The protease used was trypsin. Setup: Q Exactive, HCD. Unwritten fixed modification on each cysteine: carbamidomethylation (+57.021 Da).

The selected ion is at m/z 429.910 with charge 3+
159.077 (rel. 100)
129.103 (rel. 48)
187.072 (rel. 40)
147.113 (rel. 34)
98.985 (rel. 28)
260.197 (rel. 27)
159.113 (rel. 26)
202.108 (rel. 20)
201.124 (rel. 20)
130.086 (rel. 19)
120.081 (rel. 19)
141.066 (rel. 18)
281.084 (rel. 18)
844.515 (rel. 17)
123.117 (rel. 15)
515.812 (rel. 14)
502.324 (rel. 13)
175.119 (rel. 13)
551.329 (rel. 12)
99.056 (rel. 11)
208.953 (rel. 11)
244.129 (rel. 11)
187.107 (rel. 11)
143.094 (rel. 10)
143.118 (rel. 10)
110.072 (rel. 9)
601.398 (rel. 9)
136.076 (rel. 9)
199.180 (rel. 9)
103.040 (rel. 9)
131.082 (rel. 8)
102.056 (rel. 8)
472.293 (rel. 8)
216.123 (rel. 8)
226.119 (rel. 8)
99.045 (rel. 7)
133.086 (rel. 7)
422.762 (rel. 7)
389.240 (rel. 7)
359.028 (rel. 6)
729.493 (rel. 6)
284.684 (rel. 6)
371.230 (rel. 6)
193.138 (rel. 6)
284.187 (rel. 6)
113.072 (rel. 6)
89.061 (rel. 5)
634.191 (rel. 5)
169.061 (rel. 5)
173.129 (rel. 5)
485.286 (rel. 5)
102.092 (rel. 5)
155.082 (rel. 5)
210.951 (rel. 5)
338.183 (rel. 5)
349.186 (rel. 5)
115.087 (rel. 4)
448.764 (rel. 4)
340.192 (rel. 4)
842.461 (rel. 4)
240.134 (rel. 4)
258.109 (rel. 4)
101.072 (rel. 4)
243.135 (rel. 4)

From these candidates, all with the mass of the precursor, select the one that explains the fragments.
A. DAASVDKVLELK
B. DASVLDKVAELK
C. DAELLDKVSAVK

DAASVDKVLELK, option A. Ion matches (b and y): 13 for A, 5 for B and 4 for C.

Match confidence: almost certain, 99%
Assigned peaks: [(159.08, "a2"), (129.10, "y1-H2O"), (187.07, "b2"), (147.11, "y1"), (260.20, "y2"), (159.11, "int. SV-CO"), (130.09, "y1-NH3"), (844.52, "y7"), (515.81, "y9^2"), (502.32, "y4"), (551.33, "y10^2"), (244.13, "int. DK"), (187.11, "int. SV"), (601.40, "y5"), (102.06, "imm E"), (472.29, "y8^2"), (422.76, "y7^2"), (389.24, "y3"), (729.49, "y6"), (371.23, "y3-H2O"), (169.06, "b2-H2O"), (258.11, "b3"), (243.14, "int. LE")]